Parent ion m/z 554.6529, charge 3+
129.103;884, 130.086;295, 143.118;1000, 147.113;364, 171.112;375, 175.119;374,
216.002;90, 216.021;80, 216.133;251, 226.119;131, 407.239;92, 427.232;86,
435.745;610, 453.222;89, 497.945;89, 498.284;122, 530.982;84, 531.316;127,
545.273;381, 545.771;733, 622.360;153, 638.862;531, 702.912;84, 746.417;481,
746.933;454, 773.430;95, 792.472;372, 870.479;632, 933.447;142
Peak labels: 147.113 (y1 +K); 531.316 (y5); 773.430 (y7 +NQ); 870.479 (y8 +P); 435.745 (y8^2+); 638.862 (y12^2+); 702.912 (y13^2+ +K); 746.417 (y14^2+ +S); 171.112 (b2 +AV); 792.472 (b8); 129.103 (y1-18); 130.086 (y1-17); 427.232 (y8-17^2+); 143.118 (a2); 216.133 (internal SK); 407.239 (internal GVIH)
Candidate peptides:
#1 AVSKGVIHPNQAANKK 0.90
Modifications: none | Calculated monoisotopic mass: 1660.9373 Da | Bond coverage: 7 of 15 | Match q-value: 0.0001 | From protein: Small ribosomal subunit protein bS20 (rpsT, Q0RP83) | Residues: 75-90 | Taxon: Frankia alni | Observed mass: 1660.937 Da | Residues the ladder does not order: A1-V2, G5-H8, N10-Q11, A12-K15

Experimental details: In terms of species, the sample is from Frankia alni ACN14a. Sample conditions: strain: ACN14a. The sample was digested using trypsin. The measurements were made on Q Exactive.